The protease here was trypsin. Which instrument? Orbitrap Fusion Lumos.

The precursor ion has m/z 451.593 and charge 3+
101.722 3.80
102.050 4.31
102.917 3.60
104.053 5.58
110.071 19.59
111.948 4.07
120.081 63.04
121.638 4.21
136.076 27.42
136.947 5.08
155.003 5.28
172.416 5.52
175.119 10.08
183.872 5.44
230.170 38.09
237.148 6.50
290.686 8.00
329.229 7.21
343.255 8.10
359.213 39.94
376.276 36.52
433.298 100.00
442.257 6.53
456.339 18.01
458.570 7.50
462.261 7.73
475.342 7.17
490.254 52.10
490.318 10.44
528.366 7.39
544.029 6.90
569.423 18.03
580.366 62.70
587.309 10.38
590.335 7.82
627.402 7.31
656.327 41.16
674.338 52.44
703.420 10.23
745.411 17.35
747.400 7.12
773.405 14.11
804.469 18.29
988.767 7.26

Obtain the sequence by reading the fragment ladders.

The precursor at m/z 451.593, charge 3+, has a neutral mass of 1351.757 Da.

y series, read from the C-terminus, starting from water plus a proton (19.018):
y1 376.276: +357.258 = K(+229.16)
y2 433.298: +57.022 = G
y3 580.366: +147.068 = F
From the last y ion to the intact peptide (MH+): 772.40 = a gap (residues unknown)

With a proton (1.007) as the starting point, the b ladder from the N-terminus reads:
b1 359.213: +358.206 = E with the terminal +229.16
b2 490.254: +131.041 = M
b3 587.309: +97.055 = P
b4 674.338: +87.029 = S
b5 773.405: +99.067 = V
Subtract the last b ion from the whole peptide (MH+, less water): 561.35 = a gap (residues unknown)

Answer: the peptide is [TMT6plex]-EMPSVFGK[TMT6plex], with calculated mass 1351.758 Da.

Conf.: 99%
What each peak is:
immonium M 104.053
immonium F 120.081
whole tag 230.170
y3^2 290.686
b1 359.213
y1 376.276
y2 433.298
a2 462.261
b2 490.254
y3 580.366
b3 587.309
b4-H2O 656.327
b4 674.338
a5 745.411
b5 773.405